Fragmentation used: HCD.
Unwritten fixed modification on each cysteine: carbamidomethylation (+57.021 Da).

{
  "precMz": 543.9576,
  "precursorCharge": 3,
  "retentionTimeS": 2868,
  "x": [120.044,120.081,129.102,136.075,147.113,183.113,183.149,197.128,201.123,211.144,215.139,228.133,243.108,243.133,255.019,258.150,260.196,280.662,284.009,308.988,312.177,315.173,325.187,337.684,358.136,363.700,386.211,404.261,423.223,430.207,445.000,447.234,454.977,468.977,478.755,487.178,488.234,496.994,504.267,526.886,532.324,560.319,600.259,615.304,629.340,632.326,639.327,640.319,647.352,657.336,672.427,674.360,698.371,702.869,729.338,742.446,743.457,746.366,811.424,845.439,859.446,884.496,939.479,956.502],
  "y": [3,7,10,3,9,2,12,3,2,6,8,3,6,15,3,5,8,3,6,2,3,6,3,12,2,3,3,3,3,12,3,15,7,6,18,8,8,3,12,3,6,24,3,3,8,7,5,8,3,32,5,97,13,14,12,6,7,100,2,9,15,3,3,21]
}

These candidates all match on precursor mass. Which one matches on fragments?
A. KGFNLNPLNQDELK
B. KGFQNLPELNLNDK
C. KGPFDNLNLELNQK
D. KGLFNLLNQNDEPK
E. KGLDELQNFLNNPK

KGFNLNPLNQDELK, choice A. Matched b and y ions by option: 15 for A, 3 for B, 2 for C, 5 for D and 1 for E.

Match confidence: 99%
Peak identities:
- 147.113: y1 +K
- 260.196: y2 +L
- 504.267: y4 +DE
- 632.326: y5 +Q
- 746.366: y6 +N
- 859.446: y7 +L
- 956.502: y8 +P
- 478.755: y8^2
- 447.234: b4
- 560.319: b5 +L
- 280.662: b5^2
- 674.360: b6 +N
- 337.684: b6^2
- 386.211: b7^2 +P
- 884.496: b8 +L
- 129.102: y1-H2O
- 729.338: y6-NH3
- 939.479: y8-NH3
- 430.207: b4-NH3
- 657.336: b6-NH3
- 532.324: a5
- 183.149: PL-CO internal
- 211.144: PL internal
- 215.139: EL-CO internal
- 228.133: NL internal
- 243.108: NQ internal
- 243.133: EL internal
- 325.187: LNP internal
- 358.136: NQD internal
- 487.178: NQDE internal
- 120.081: F immonium